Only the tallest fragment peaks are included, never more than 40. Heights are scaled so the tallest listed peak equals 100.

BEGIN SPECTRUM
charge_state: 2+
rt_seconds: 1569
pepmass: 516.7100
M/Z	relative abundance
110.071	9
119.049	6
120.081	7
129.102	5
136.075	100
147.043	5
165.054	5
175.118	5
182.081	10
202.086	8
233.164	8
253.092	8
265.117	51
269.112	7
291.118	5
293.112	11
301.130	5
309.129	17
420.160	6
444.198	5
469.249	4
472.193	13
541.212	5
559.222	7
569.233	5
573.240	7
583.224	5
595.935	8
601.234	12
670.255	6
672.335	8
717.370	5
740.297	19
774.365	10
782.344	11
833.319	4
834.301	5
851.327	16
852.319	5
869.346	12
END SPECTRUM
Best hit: YENGHYSY (0.90)
Precursor mass error: +6.7 ppm | Intensity explained: 70% | Backbone bonds with an ion: 6 of 7
Annotation: imm Y at 136.075 | a2 at 265.117 | y6 at 740.297 | int NGH at 309.129 | b7 at 851.327 | int NGHY at 472.193 | b5 at 601.234 | y7 at 869.346 | b2 at 293.112 | y1 at 182.081 | imm H at 110.071 | a5 at 573.240 | y2 at 269.112 | y7-NH3 at 852.319 | int HY at 301.130 | b5-H2O at 583.224 | y4 at 569.233 | b7-NH3 at 834.301 | b7-H2O at 833.319

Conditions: Sample species: Homo sapiens. The technique used to fragment the peptides was HCD.